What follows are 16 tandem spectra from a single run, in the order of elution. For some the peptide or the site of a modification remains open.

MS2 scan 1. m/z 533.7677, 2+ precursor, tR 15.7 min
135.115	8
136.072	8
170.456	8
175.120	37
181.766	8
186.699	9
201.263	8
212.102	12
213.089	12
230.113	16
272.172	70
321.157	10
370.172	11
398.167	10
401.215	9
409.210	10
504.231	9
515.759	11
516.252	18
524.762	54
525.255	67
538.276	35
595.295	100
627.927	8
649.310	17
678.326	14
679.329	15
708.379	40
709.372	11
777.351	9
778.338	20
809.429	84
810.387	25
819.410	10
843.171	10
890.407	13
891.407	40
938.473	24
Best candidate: QETLGHEPR [99%]
Assigned peaks: y_1 +R (175.12), y_2 +P (272.17), y_3 +E (401.22), y_4 +H (538.28), y_5 +G (595.30), y_6 +L (708.38), y_7 +T (809.43), y_8 +E (938.47), b_7-H2O (777.35), b_7-NH3 (778.34), a_2 (230.11), p-H2O^2+ (524.76), p-NH3^2+ (525.26)

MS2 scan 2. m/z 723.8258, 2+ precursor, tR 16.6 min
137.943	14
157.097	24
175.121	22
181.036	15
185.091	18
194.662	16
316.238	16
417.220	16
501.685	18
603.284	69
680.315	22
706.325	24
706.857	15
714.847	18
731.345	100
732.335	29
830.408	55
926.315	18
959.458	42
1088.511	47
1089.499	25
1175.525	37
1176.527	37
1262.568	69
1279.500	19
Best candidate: SPSSEEVQGENAGR [99%]
Assigned peaks: y_1 +R (175.12), y_4 +NAG (417.22), y_6 +GE (603.28), y_7 +Q (731.35), y_8 +V (830.41), y_9 +E (959.46), y_10 +E (1088.51), y_11 +S (1175.53), y_12 +S (1262.57), y_13^2+ +P (680.32), b_2 +SP (185.09), a_2 (157.10), y_11 M+1 (1176.53)

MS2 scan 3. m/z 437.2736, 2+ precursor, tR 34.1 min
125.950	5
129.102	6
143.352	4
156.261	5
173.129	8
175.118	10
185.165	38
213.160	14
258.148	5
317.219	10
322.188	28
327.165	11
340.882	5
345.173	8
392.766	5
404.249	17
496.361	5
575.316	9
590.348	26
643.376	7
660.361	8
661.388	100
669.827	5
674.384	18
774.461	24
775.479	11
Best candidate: VLASVSLGK [99%]
Assigned peaks: y_3 +LGK (317.22), y_4 +S (404.25), y_6 +SV (590.35), y_7 +A (661.39), b_2 +VL (213.16), y_1-H2O (129.10), y_7-H2O (643.38), y_7-H2O^2+ (322.19), a_2 (185.17)

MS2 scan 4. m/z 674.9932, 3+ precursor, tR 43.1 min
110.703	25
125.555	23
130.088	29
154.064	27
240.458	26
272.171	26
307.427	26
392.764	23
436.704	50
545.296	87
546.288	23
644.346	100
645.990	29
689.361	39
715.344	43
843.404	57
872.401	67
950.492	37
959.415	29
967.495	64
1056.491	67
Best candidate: KLEC[Carbamidomethyl]LPPEPSPDDPDSVK [90%]
Assigned peaks: y_5 (545.30), y_8 +PDD (872.40), y_8^2+ (436.70), y_10 +PS (1056.49), b_5 (644.35), b_8 +PPE (967.50), y_1-NH3 (130.09)

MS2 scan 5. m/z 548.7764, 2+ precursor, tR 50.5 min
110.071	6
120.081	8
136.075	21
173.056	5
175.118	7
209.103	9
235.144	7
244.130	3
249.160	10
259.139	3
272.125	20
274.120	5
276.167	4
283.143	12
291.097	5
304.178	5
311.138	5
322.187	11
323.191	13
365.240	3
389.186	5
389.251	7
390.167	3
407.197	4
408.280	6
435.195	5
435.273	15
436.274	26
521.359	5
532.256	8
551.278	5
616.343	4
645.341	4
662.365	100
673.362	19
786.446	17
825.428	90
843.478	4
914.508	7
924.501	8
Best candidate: GDVYIC[Carbamidomethyl]LTR [99%]
Assigned peaks: y_1 +R (175.12), y_2 +T (276.17), y_3 +L (389.25), y_5 +IC[Carbamidomethyl] (662.37), y_6 +Y (825.43), y_7 +V (924.50), b_2 +GD (173.06), b_3 +V (272.13), y_2-NH3 (259.14), y_4-NH3 (532.26), y_5-NH3 (645.34), a_3 (244.13), int. IC[Carbamidomethyl] (274.12), Imm-Y (136.08)

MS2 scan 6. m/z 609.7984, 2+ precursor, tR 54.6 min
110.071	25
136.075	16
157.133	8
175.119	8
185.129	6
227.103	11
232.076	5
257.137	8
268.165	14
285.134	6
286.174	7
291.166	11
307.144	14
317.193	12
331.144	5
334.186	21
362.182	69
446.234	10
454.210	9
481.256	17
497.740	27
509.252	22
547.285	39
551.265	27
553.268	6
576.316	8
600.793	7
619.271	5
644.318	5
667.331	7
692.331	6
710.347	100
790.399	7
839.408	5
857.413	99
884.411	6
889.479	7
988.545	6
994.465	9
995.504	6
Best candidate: [Gln->pyro-Glu]-QLHFYTEAAR [99%]
Assigned peaks: y_1 +R (175.12), y_3 +AA (317.19), y_4 +E (446.23), y_5 +T (547.29), y_6 +Y (710.35), y_7 +F (857.41), y_8 +H (994.47), y_8^2+ (497.74), b_3 +[Gln->pyro-Glu]-QLH (362.18), b_4 +F (509.25), y_6-H2O (692.33), y_7-H2O (839.41), a_3 (334.19), a_4 (481.26), p-H2O^2+ (600.79), int. HF-CO (257.14), int. HF (285.13), Imm-H (110.07), Imm-Y (136.08)
Further peaks fit a co-eluting peptide: C[Carbamidomethyl]AVVDVPFGGAK/2 at m/z 610.31, with b_2 (232.08), b_3 (331.14), y_6 (576.32), y_9 (889.48), y_10 (988.55)

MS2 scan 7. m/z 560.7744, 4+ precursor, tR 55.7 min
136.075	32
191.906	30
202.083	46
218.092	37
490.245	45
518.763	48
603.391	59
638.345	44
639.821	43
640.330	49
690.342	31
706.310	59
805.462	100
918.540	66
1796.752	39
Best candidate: VTHLFDVHSLEQQSEM[Oxidation]APR [60%]; or something else [40%]
Assigned peaks: y_4 (490.25), y_6 +SE (706.31), b_9^2+ (518.76), b_11^2+ +LE (639.82)

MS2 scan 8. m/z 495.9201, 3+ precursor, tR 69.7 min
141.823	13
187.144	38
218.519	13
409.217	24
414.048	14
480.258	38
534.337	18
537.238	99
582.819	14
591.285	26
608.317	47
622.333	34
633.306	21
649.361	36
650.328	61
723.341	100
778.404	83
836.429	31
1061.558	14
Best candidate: HDLNGLIDQAFSR [99%]
Assigned peaks: y_3 +FSR (409.22), y_4 +A (480.26), y_5 +Q (608.32), y_6 +D (723.34), y_7 +I (836.43), b_5 (537.24), b_6 +L (650.33), y_5-NH3 (591.29), b_6-NH3 (633.31), a_6 (622.33)

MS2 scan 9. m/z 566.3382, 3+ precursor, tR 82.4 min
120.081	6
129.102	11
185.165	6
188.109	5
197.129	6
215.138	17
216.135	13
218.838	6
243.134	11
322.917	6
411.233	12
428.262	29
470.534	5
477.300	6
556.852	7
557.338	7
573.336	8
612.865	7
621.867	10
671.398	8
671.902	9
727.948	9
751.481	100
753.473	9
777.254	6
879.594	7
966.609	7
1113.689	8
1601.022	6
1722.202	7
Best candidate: ELIVEFSKPLLPVGR [99%]
Assigned peaks: y_4 (428.26), y_7 +PLL (751.48), y_8 +K (879.59), y_9 +S (966.61), y_10 +F (1113.69), y_10^2+ (557.34), y_11^2+ +E (621.87), y_12^2+ +V (671.40), y_13^2+ +I (727.95), b_2 +EL (243.13), y_4-NH3 (411.23), y_11-H2O^2+ (612.87), a_2 (215.14), int. PV (197.13), int. SK (216.14), Imm-F (120.08), y_12^2+ M+1 (671.90)

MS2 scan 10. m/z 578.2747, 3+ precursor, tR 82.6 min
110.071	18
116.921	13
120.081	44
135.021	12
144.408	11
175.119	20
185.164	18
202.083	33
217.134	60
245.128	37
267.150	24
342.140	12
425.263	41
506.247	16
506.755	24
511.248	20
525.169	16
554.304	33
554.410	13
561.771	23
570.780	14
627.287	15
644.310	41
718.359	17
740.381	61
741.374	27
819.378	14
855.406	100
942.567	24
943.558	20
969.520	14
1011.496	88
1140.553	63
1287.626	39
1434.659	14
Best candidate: SNPFFEGVDWEHIR [99%]
Assigned peaks: y_1 +R (175.12), y_3 +HI (425.26), y_4 +E (554.30), y_5 +W (740.38), y_6 +D (855.41), y_8 +GV (1011.50), y_8^2+ (506.25), y_9 +E (1140.55), y_9^2+ (570.78), y_10 +F (1287.63), y_10^2+ (644.31), y_11 +F (1434.66), y_12^3+ +P (511.25), b_2 +SN (202.08), y_9-H2O^2+ (561.77), int. PF-CO (217.13), int. PF (245.13), Imm-H (110.07), Imm-F (120.08)

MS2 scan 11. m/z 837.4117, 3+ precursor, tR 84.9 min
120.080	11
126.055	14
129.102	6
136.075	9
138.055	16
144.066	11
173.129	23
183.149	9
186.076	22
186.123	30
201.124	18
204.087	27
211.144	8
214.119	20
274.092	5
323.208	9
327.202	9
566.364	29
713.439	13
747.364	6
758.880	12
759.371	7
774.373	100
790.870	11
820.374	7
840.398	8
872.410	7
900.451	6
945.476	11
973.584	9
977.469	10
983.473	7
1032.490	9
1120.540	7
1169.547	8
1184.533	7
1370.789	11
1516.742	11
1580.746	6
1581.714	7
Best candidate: NVITEPIYPEAVHM[Oxidation]FAVNM[Oxidation]FR [90%]
Assigned peaks: y_7 (900.45), y_9 +HM[Oxidation] (1184.53), y_13 (1580.75), y_13^2+ (790.87), y_14^2+ +Y (872.41), y_16^2+ +PI (977.47), b_2 +NV (214.12), b_3 +I (327.20), y_8-CH4SO (983.47), y_9-CH4SO (1120.54), y_13-CH4SO (1516.74), y_16-CH4SO^2+ (945.48), a_2 (186.12), Imm-F (120.08), Imm-Y (136.08)

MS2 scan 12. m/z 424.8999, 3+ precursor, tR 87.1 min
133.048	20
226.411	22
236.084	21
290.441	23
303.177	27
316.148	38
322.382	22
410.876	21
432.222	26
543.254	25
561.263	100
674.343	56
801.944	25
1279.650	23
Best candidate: DSLVALLEEQR [99%]
Assigned peaks: y_2 +QR (303.18), y_3 +E (432.22), y_4 +E (561.26), y_5 +L (674.34), b_3 +DSL (316.15), y_4-H2O (543.25)

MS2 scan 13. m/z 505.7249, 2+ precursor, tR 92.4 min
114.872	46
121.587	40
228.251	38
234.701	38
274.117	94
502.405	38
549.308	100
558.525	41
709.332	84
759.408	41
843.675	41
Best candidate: DGEC[Carbamidomethyl]QFVR [90%]
Assigned peaks: y_4 (549.31), y_5 +C[Carbamidomethyl] (709.33)

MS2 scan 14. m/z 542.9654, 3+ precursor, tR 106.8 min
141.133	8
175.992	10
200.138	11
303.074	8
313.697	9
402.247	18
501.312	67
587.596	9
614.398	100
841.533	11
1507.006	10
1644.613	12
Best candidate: NLNSEIDNILVNLR [90%]
Assigned peaks: y_3 +NLR (402.25), y_4 +V (501.31), y_5 +L (614.40), y_7 +NI (841.53), a_2 (200.14)

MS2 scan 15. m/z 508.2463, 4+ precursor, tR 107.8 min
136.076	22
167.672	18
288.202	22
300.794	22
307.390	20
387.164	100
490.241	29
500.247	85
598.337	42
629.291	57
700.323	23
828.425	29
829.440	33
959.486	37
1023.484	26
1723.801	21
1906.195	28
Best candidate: RDDLEALGHMFM[Oxidation]YFLR [70%]; or RDDLEALGHM[Oxidation]FMYFLR [20%]
Assigned peaks, assuming the first: y_2 +LR (288.20), y_4 +YF (598.34), y_7 +MFM[Oxidation] (1023.48), b_3 +RDD (387.16), b_4 +L (500.25), b_5 +E (629.29), b_6 +A (700.32), y_7-CH4SO (959.49), Imm-Y (136.08)

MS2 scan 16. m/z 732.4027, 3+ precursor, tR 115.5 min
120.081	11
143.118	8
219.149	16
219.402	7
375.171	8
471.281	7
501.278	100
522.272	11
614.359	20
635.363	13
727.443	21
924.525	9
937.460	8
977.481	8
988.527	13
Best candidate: VFGFAIVATSTLNM[Oxidation]LIPSAAR [90%]
Assigned peaks: y_5 (501.28), y_6 +I (614.36), y_7 +L (727.44), y_9 +NM[Oxidation] (988.53), b_5 (522.27), b_6 +I (635.36), y_9-CH4SO (924.53), a_2 (219.15), int. LNM[Oxidation] (375.17), Imm-F (120.08)

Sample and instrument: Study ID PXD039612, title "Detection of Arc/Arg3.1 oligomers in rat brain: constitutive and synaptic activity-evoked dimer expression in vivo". organism=Rattus norvegicus. The peptides result from digestion with trypsin. Setup: Orbitrap Exploris 480, HCD.